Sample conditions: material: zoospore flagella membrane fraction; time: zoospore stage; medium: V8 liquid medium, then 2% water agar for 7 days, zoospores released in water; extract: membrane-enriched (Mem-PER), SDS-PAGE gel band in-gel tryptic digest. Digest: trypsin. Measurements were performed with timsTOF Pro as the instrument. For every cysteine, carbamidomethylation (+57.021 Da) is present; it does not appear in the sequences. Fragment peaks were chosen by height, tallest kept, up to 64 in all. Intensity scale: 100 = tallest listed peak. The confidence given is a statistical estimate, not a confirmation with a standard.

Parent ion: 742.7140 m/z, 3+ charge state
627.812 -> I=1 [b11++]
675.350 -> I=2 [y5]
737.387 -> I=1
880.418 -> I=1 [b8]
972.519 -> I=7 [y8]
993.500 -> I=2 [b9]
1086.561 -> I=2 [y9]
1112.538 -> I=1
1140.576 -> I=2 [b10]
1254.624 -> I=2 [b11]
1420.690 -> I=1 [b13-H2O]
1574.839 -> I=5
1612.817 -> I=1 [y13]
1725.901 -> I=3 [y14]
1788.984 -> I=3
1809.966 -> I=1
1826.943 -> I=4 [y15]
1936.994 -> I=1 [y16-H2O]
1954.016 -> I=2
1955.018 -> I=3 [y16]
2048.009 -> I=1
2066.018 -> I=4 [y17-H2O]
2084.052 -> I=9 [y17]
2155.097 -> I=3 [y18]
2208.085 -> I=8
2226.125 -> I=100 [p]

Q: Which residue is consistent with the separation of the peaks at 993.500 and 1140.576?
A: The residue matching the gap of 147.076 is phenylalanine (F), residue mass 147.068.

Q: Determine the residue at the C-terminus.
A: R, arginine.

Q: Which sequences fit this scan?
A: AAEQTLEHLFNPSLEQDKR
Certainty: 99%

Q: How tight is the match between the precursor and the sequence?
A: m/z (calc) = 742.7098; error = +5.6 ppm.